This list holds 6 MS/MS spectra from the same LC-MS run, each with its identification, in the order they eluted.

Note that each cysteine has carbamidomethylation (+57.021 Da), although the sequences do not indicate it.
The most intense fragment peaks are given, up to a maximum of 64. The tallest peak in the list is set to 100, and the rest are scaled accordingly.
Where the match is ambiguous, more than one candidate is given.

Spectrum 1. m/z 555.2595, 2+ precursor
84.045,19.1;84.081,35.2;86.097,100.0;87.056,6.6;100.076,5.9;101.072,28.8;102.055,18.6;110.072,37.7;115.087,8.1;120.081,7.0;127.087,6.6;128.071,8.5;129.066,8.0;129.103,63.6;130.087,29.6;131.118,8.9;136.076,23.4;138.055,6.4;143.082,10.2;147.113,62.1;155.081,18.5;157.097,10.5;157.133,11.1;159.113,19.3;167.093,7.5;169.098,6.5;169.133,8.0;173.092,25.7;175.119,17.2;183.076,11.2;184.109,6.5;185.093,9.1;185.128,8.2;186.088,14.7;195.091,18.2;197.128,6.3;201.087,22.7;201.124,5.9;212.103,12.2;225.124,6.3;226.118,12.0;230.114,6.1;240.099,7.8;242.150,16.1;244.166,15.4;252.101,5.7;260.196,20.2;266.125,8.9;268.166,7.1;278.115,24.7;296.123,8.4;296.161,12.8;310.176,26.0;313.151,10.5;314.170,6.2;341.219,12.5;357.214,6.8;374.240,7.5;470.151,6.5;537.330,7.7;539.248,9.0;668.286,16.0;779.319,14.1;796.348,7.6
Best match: EALQENDYK
ID confidence: 99%
Alternatives: -
Modified residues: none
Calculated mass: 1108.5037 Da
Observed mass: 1108.504 Da
Residues whose order the peaks leave open: E1-A2, N6-D7
Annotated peaks:
  84.045 imm. E-H2O
  84.081 imm. K-NH3
  86.097 imm. L/I
  87.056 imm. N
  101.072 imm. Q
  102.055 a1
  129.103 y1-H2O
  130.087 y1-NH3
  136.076 imm. Y
  147.113 y1
  173.092 a2
  183.076 b2-H2O
  201.087 b2
  296.161 b3-H2O
  310.176 y2
  314.170 b3
  539.248 y4
  668.286 y5
  779.319 y6-NH3
  796.348 y6

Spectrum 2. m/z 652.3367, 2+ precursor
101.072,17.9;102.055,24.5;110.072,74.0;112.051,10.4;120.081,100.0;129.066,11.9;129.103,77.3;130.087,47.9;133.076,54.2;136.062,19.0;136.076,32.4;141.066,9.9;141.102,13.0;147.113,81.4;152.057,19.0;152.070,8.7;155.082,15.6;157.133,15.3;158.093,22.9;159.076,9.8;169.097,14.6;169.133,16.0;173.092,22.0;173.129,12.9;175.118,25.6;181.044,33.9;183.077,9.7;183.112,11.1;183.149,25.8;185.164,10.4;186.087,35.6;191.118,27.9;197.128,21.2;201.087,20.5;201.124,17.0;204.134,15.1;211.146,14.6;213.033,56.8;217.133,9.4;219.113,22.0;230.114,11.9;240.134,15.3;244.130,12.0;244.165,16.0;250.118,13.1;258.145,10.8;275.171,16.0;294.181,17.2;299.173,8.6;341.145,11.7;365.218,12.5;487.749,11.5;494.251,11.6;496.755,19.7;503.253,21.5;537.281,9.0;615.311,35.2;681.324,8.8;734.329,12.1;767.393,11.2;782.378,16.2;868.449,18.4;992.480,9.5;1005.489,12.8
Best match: NALHTVDSTAFK
ID confidence: 99%
Alternatives: -
Modified residues: none
Calculated mass: 1302.6568 Da
Observed mass: 1302.659 Da
Residues whose order the peaks leave open: N1-A2, V6-T9
Annotated peaks:
  110.072 imm. H
  120.081 imm. F
  129.103 y1-H2O
  130.087 y1-NH3
  147.113 y1
  158.093 a2
  186.087 b2
  294.181 y2
  299.173 b3
  365.218 y3
  494.251 y9-H2O(2+)
  503.253 y9(2+)
  537.281 b5
  767.393 y7
  868.449 y8
  992.480 b10-H2O

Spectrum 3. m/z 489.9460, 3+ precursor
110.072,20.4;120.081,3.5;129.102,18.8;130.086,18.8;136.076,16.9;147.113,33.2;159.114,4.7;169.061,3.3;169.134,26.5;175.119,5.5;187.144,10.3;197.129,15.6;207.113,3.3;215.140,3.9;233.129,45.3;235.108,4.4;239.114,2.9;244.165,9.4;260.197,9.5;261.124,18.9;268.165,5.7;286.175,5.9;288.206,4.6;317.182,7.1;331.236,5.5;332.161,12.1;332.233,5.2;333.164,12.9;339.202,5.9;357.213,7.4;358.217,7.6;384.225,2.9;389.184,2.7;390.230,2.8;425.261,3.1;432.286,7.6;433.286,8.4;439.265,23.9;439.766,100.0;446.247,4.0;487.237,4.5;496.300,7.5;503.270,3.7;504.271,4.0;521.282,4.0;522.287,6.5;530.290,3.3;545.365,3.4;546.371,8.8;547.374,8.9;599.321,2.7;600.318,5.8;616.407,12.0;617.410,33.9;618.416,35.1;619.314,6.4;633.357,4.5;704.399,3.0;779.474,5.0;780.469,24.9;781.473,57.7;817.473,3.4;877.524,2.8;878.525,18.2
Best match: ADLHTILAHAHLR
ID confidence: 90%
Alternatives: -
Modified residues: none
Calculated mass: 1466.8106 Da
Observed mass: 1466.816 Da
Residues whose order the peaks leave open: A1-L3, H4-I6
Annotated peaks:
  110.072 imm. H
  169.061 b2-H2O
  175.119 y1
  288.206 y2
  317.182 y5(2+)
  390.230 y10(3+)
  425.261 y3
  496.300 y4
  522.287 b10(2+)
  633.357 y5
  704.399 y6
  817.473 y7

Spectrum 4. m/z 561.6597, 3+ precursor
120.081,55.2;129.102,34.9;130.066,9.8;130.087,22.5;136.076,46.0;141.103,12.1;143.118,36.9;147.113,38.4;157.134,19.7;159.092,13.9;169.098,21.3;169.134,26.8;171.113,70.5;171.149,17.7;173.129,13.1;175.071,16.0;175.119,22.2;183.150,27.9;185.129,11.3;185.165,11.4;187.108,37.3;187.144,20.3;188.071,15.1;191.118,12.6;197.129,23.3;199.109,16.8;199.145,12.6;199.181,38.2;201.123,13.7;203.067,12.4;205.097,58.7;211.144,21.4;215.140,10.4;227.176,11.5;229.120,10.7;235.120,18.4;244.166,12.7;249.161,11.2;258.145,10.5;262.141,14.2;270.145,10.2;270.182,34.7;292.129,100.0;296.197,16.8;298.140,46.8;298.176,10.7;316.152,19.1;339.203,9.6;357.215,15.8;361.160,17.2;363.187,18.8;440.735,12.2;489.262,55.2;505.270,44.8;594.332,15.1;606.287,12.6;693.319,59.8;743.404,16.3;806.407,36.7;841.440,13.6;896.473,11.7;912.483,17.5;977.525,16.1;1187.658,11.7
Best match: TPVVVPLPHETPAAVR
ID confidence: 90%
Alternatives: -
Modified residues: none
Calculated mass: 1681.9515 Da
Observed mass: 1681.957 Da
Residues whose order the peaks leave open: T1-P2, P6-L7, E10-V15
Annotated peaks:
  171.113 a2
  175.119 y1
  199.109 b2
  270.182 a3
  298.176 b3
  440.735 y8(2+)
  489.262 y9(2+)
  594.332 y11(2+)
  743.404 y7
  977.525 y9
  1187.658 y11
Another precursor seems to contribute: DSLISGWTDK, 2+, precursor 561.28. Ions: y1 147.113, b2 203.067, y2 262.141, b3 316.152, y3 363.187, y5 606.287, y6 693.319, y7 806.407

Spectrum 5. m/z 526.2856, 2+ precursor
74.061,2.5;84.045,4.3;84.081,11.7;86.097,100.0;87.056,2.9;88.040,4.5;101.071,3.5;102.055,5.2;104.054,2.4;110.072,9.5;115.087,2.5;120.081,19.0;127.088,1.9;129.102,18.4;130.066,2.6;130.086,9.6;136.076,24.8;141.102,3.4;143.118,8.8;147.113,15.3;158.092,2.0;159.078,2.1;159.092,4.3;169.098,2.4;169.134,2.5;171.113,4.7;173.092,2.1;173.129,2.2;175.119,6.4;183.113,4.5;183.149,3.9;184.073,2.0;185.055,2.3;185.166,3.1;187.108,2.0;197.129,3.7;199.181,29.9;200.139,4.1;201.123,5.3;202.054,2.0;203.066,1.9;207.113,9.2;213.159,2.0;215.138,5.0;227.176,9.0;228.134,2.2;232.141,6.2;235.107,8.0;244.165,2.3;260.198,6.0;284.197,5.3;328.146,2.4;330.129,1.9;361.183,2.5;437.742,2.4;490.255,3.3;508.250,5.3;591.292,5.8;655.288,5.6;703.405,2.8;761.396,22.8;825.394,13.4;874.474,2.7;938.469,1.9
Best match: ILGLM(+15.99)FEGR
ID confidence: 99%
Alternatives: -
Modified residues: oxidation on M5
Calculated mass: 1050.5532 Da
Observed mass: 1050.557 Da
Residues whose order the peaks leave open: none
Annotated peaks:
  84.045 imm. E-H2O
  86.097 imm. L/I
  102.055 imm. E
  104.054 imm. M
  120.081 imm. F
  143.118 internal LG-CO
  158.092 y1-NH3
  171.113 internal LG
  175.119 y1
  199.181 a2
  227.176 b2
  232.141 y2
  284.197 b3
  328.146 y5(2+)
  361.183 y3
  508.250 y4
  591.292 y5-CH4SO
  655.288 y5
  761.396 y7-CH4SO
  825.394 y7
  874.474 y8-CH4SO
  938.469 y8

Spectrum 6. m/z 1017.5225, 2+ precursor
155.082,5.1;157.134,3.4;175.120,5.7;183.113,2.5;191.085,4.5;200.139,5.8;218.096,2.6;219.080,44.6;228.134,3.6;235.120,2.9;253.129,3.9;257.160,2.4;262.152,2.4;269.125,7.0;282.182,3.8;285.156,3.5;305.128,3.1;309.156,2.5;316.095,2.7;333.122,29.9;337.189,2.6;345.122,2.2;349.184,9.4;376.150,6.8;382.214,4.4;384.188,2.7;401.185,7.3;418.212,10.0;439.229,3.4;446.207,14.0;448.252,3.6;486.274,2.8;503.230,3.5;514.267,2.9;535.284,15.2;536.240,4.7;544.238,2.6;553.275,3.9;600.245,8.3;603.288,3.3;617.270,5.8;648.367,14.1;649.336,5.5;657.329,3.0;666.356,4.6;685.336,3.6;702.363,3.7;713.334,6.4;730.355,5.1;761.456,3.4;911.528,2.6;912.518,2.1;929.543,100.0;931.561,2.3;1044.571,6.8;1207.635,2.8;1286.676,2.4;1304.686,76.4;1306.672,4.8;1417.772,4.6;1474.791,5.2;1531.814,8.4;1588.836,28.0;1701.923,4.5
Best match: M(+15.99)ANIGGGLPYDPAIISVSSR
ID confidence: 99%
Alternatives: -
Modified residues: oxidation on M1
Calculated mass: 2033.0252 Da
Observed mass: 2033.030 Da
Residues whose order the peaks leave open: M1-A2, P12-A13
Annotated peaks:
  155.082 b2-CH4SO
  175.120 y1
  191.085 a2
  200.139 internal NI-CO
  219.080 b2
  228.134 internal NI
  262.152 y2
  269.125 b3-CH4SO
  282.182 internal PAI
  285.156 internal NIG
  305.128 a3
  316.095 b3-NH3
  333.122 b3
  349.184 y3
  376.150 internal PYD
  418.212 a4
  439.229 b5-CH4SO
  446.207 b4
  448.252 y4
  503.230 b5
  535.284 y5
  544.238 internal PYDPA
  553.275 b7-CH4SO
  600.245 b7-NH3
  617.270 b7
  648.367 y6
  657.329 internal PYDPAI
  666.356 b8-CH4SO
  702.363 a8
  713.334 b8-NH3
  730.355 b8
  761.456 y7
  911.528 y9-H2O
  912.518 y9-NH3
  929.543 y9
  1044.571 y10
  1207.635 y11
  1286.676 y12-H2O
  1304.686 y12
  1417.772 y13
  1474.791 y14
  1531.814 y15
  1588.836 y16
  1701.923 y17

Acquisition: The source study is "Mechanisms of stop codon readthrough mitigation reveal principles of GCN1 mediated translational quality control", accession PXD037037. Species listed for the study: Caenorhabditis elegans and Homo sapiens. The study examines how metazoan cells clear proteins made by stop codon readthrough into the 3′UTR, involving the BAG6 chaperone complex and the ribosome collision sensor GCN1. Proteomics covers affinity pull-downs (GFP-Trap interactome and mRNA pull-down of a YFP reporter) from C. elegans and samples from human HEK293 cells. Proteins were cut into peptides with trypsin. Spectra from Q Exactive HF, fragmentation method HCD.